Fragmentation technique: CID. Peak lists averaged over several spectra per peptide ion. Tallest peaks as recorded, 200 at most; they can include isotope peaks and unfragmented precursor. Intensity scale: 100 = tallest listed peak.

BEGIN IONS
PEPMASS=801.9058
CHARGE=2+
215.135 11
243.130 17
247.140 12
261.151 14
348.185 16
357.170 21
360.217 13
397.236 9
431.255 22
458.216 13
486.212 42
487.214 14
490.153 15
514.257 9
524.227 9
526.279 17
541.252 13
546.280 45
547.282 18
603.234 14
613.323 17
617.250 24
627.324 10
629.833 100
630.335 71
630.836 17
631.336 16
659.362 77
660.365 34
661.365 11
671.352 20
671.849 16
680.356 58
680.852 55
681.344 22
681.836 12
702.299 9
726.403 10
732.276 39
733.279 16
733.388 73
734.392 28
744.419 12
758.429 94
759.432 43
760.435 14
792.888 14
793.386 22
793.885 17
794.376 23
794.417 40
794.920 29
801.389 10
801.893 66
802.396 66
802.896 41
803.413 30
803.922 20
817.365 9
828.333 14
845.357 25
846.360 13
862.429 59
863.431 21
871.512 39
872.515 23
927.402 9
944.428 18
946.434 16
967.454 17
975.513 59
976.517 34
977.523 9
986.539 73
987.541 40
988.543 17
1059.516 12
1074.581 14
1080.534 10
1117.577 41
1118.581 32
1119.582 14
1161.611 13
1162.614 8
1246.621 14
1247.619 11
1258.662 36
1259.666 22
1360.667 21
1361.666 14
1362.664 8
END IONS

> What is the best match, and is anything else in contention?
1. LENEMDIVLDAVNK 99%

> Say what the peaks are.
758.429 -> y7 | 659.362 -> y6 | 986.539 -> y9 | 802.396 -> parent++ iso1 | 801.893 -> parent++ | 546.280 -> y5 | 759.432 -> y7 iso1 | 486.212 -> b4 | 802.896 -> parent++ iso2 | 1117.577 -> y10 | 987.541 -> y9 iso1 | 732.276 -> b6 | 871.512 -> y8 | 660.365 -> y6 iso1 | 1118.581 -> y10 iso1 | 845.357 -> b7 | 617.250 -> b5 | 872.515 -> y8 iso1 | 794.376 -> parent-NH3++ iso2 | 431.255 -> y4 | 793.386 -> parent-NH3++ | 357.170 -> b3 | 1360.667 -> y12 | 944.428 -> b8 | 547.282 -> y5 iso1 | 793.885 -> parent-NH3++ iso1 | 243.130 -> b2 | 988.543 -> y9 iso2 | 733.279 -> b6 iso1 | 490.153 -> internal NEMD | 1119.582 -> y10 iso2 | 1361.666 -> y12 iso1 | 487.214 -> b4 iso1 | 828.333 -> b7-NH3 | 760.435 -> y7 iso2 | 792.888 -> parent-H2O++ | 261.151 -> y2 | 1246.621 -> y11 | 360.217 -> y3 | 458.216 -> a4 | 846.360 -> b7 iso1 | 1247.619 -> y11 iso1 | 215.135 -> a2 | 661.365 -> y6 iso2 | 817.365 -> a7 | 927.402 -> b8-NH3 | 1362.664 -> y12 iso2

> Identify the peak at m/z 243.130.
m/z 243.130: b2, the first 2 residues (LE), charge 1+.